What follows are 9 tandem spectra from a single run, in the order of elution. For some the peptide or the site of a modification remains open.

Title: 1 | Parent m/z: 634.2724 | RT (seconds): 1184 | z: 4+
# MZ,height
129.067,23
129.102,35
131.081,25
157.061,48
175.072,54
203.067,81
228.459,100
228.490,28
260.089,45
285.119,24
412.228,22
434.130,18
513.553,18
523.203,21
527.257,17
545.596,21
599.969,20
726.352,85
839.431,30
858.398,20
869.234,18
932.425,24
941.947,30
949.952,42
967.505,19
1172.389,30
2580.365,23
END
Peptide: SDGACDSPSSDKENSSQIAQDHQK
Probability correct: 90%
Mass error: -0.7 ppm | Explained intensity: 51% | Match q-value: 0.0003 | Taxon: Homo sapiens
Peak annotations:
y3: 412.228
y4: 527.257
y6: 726.352
y7: 839.431
y8: 967.505
y17^2: 949.952
b2: 203.067
b3: 260.089
b5: 434.130
y1-H2O: 129.102
a2: 175.072
int GA: 129.067

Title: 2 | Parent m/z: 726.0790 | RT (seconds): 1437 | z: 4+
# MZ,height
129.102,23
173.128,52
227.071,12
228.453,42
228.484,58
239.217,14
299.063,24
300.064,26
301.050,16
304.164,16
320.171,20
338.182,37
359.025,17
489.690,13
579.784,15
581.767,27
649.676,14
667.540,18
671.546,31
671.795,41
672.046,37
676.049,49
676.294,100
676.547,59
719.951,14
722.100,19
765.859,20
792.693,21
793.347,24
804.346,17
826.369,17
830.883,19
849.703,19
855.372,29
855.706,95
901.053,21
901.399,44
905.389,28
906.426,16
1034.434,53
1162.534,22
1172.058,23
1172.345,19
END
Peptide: SLHSVSEERTDEMTHKETNEQEER
Probability correct: 90%
Mass error: +0.9 ppm | Explained intensity: 45% | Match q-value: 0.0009 | Taxon: Homo sapiens
Peak annotations:
y2: 304.164
y6: 804.346
y7: 905.389
y8: 1034.434
y9: 1162.534
y9^2: 581.767
y19^3: 793.347
y20^3: 826.369
y21^3: 855.372
y22^3: 901.053
y22^4: 676.049
b3: 338.182
b3-H2O: 320.171
a2: 173.128
y22^4 isotope: 676.294
y22^4 2nd isotope: 676.547

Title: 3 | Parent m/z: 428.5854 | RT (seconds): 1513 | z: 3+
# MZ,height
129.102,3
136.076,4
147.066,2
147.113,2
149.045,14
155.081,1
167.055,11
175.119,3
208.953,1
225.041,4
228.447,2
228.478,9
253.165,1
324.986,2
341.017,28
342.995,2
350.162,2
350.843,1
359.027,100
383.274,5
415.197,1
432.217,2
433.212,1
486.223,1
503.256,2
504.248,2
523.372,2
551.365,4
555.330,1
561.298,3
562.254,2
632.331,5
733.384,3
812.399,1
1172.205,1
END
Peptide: LRLPATAEREK
Probability correct: 90%
Mass error: -1.1 ppm | Explained intensity: 12% | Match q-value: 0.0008 | Taxon: Homo sapiens
Peak annotations:
y1: 147.113
y4: 561.298
y5: 632.331
y6: 733.384
b3: 383.274
b5: 551.365
y1-H2O: 129.102
b2-NH3: 253.165
a5: 523.372

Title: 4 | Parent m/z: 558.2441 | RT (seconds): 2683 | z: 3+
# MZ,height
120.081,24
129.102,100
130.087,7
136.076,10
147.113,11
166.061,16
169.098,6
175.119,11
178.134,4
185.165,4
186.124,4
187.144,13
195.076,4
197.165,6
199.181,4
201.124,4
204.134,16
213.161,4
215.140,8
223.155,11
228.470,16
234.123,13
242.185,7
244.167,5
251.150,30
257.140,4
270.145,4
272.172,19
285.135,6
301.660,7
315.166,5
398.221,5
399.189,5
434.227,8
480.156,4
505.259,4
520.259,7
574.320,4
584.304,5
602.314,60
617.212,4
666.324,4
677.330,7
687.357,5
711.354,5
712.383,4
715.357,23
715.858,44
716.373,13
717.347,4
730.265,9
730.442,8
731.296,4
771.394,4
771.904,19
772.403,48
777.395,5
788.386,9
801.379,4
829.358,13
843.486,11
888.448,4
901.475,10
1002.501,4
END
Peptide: EM[+15.9949]QDLSEFCSDKPK
Probability correct: 90%
Mass error: -0.9 ppm | Explained intensity: 21% | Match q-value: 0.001 | Taxon: Homo sapiens
Peak annotations:
y1: 147.113
y2: 244.167
y5: 574.320
y6: 677.330
y1-H2O: 129.102
y1-NH3: 130.087
imm F: 120.081
Looks chimeric with: LHFDNCVLKPATEGK [z=3] - y2 204.134, b2 251.150, b3 398.221, y4 434.227, y5 505.259, y6 602.314

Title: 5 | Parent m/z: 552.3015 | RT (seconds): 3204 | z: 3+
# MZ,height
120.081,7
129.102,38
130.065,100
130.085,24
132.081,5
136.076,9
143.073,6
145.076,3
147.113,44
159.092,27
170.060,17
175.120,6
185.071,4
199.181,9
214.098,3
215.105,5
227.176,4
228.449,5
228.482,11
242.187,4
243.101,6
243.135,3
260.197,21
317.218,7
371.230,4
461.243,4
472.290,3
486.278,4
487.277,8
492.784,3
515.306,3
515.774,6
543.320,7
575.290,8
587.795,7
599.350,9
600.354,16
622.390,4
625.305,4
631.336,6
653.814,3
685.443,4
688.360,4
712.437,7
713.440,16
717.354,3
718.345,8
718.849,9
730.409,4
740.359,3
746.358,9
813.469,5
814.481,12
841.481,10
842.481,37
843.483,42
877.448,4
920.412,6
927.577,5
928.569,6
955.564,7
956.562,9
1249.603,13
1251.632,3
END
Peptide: none found

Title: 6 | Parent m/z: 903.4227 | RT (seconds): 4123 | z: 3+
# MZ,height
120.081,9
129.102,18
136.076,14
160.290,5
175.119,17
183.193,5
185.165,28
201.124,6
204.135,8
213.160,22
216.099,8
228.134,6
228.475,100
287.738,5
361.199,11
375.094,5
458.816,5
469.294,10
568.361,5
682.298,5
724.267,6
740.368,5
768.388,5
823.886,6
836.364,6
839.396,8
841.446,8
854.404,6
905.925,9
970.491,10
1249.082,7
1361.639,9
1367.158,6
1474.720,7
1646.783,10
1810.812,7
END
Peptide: VLAEDEELYGDFEDLETGDVHKGK
Probability correct: 90%
Mass error: -1.4 ppm | Explained intensity: 38% | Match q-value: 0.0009 | Taxon: Homo sapiens
Peak annotations:
y2: 204.135
y4: 469.294
y5: 568.361
y8: 841.446
y9: 970.491
y13: 1474.720
y15: 1646.783
y15^2: 823.886
b2: 213.160
y1-H2O: 129.102
a2: 185.165
imm F: 120.081
imm Y: 136.076

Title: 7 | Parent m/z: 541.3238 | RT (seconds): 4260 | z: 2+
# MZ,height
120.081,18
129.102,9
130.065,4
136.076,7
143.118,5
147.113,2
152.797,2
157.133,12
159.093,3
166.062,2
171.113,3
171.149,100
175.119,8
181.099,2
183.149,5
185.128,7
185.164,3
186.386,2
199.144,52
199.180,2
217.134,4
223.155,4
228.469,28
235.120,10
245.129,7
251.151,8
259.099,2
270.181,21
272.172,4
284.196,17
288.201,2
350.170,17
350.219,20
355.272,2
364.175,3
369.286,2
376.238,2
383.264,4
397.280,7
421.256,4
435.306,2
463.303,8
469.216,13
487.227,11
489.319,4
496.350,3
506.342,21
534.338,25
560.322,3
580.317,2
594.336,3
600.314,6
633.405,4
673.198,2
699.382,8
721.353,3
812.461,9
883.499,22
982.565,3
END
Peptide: VVAIVLHPFS
Probability correct: 99%
Mass error: -0.1 ppm | Explained intensity: 70% | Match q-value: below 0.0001 | Taxon: Homo sapiens
Peak annotations:
y3: 350.170
y4: 487.227
y5: 600.314
y6: 699.382
y7: 812.461
y8: 883.499
y9: 982.565
b2: 199.144
b3: 270.181
b4: 383.264
y4-H2O: 469.216
a2: 171.149
a4: 355.272
int VA-CO: 143.118
int AI-CO: 157.133
int VA: 171.113
int AI: 185.128
int PF-CO: 217.134
int LH-CO: 223.155
int HP: 235.120
int PF: 245.129
int LH: 251.151
int VAI: 284.196
int VLH: 350.219
int AIVL: 397.280
int IVLH: 463.303
imm F: 120.081

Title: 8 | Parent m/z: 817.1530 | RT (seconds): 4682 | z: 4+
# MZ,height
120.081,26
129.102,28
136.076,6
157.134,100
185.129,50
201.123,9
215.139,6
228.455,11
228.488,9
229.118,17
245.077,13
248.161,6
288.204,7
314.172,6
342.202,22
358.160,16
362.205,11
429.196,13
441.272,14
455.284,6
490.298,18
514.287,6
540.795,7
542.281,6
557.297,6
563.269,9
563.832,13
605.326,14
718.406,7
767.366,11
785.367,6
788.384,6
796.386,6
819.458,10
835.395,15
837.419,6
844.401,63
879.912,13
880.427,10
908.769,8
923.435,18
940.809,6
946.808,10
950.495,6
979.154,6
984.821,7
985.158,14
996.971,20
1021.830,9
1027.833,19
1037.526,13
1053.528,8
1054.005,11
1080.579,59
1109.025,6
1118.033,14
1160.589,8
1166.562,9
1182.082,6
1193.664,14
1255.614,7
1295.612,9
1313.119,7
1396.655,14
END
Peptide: ALEDLVDFKELFSAPGHTEESMTIDKNTK
Probability correct: 99%
Mass error: -1.0 ppm | Explained intensity: 74% | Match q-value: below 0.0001 | Taxon: Homo sapiens
Peak annotations:
y2: 248.161
y3: 362.205
y4: 490.298
y5: 605.326
y6: 718.406
y7: 819.458
y8: 950.495
y9: 1037.526
y10: 1166.562
y11: 1295.612
y12: 1396.655
y13^2: 767.366
y15^2: 844.401
y15^3: 563.269
y16^2: 879.912
y17^2: 923.435
y18^2: 996.971
y19^2: 1053.528
y20^2: 1118.033
y21^2: 1182.082
y21^3: 788.384
y22^2: 1255.614
y22^3: 837.419
y23^2: 1313.119
y24^3: 908.769
y26^3: 984.821
y27^3: 1027.833
b2: 185.129
b3: 314.172
b4: 429.196
b5: 542.281
b10: 1160.589
y1-H2O: 129.102
y15-H2O^2: 835.395
y20-H2O^2: 1109.025
a2: 157.134
a5: 514.287
int DL-CO: 201.123
int TI: 215.139
int DL: 229.118
int ED: 245.077
int LED: 358.160
imm F: 120.081
y26^3 isotope: 985.158

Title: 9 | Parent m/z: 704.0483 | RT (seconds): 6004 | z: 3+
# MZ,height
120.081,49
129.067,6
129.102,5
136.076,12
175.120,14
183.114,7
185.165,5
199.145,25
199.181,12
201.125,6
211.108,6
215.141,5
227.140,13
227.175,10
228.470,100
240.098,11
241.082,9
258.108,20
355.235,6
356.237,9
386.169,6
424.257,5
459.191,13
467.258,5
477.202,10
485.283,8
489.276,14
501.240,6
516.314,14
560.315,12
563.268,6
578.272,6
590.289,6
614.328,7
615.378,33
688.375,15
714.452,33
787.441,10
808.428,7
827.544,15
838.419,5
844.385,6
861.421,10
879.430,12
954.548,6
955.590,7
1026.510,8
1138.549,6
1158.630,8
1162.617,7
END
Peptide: QGGVHELSAFEQLVVELVR
Probability correct: 90%
Mass error: +0.6 ppm | Explained intensity: 31% | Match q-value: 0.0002 | Taxon: Homo sapiens
Peak annotations:
y1: 175.120
y4: 516.314
y5: 615.378
y6: 714.452
y7: 827.544
y8: 955.590
b9: 879.430
b10: 1026.510
b11^2: 578.272
b9-H2O: 861.421
imm F: 120.081

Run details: Sample species: Homo sapiens. Sample conditions: strain: HEK-293T; material: nuclear extract; extract: mNeonGreen-Trap immunoprecipitation. The digest was prepared with trypsin. Measured on Orbitrap Exploris 480 (HCD).